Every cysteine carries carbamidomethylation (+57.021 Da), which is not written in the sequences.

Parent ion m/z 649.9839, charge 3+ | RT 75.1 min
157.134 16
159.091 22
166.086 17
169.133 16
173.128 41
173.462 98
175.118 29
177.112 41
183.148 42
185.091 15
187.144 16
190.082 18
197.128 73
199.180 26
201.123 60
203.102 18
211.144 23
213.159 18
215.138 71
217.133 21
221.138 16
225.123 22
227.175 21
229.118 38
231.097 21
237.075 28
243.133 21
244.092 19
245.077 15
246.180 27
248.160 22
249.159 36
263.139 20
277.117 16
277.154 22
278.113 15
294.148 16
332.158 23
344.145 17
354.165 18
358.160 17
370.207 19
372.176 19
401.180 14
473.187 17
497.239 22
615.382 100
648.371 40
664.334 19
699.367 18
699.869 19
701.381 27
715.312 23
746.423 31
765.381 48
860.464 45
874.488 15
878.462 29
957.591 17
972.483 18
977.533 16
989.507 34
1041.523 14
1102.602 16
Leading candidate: DIELEDPFENMGAQLVK (near certain)
Formula: C85H134N20O30S | Calculated monoisotopic mass: 1946.9295 Da | Mass error: +0.2 ppm | Cleavages seen: 8 of 16 | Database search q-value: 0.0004 | Observed mass: 1946.930 Da | Order not fixed by the main ion series: D1-I2, L4-D6, P7-F8, G12-L15, V16-K17
Fragment annotation:
* 246.180 = y2
* 615.382 = y6
* 746.423 = y7
* 860.464 = y8
* 989.507 = y9
* 229.118 = b2
* 358.160 = b3
* 715.312 = b6
* 972.483 = y9-NH3
* 201.123 = a2
* 354.165 = int(ELE-H2O)
* 370.207 = int(GAQL)
* 372.176 = int(ELE)

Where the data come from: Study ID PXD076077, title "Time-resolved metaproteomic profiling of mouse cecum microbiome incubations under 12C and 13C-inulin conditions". The digest was prepared with trypsin. Acquisition details: instrument Orbitrap Fusion, fragmentation HCD.